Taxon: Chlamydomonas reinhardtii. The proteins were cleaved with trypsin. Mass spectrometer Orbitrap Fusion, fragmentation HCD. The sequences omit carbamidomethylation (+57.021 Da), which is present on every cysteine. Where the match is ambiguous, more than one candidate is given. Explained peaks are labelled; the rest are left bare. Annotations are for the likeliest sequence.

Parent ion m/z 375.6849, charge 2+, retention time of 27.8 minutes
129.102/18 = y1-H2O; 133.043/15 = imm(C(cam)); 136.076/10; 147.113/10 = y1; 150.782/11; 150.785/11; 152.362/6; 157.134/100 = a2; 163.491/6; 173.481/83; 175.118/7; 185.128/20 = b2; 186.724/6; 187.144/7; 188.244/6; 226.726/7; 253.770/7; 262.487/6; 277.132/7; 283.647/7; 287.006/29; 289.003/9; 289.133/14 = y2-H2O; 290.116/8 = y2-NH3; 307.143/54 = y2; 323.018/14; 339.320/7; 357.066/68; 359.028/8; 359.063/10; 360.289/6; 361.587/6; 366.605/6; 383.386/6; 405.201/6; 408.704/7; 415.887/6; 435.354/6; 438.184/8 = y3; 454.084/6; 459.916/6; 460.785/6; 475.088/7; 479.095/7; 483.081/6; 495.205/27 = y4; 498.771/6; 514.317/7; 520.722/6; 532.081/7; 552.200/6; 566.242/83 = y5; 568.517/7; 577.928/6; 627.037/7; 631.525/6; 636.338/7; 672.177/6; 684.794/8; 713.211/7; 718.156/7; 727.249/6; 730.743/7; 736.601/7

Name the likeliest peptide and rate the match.
ALAGMCK (0.99)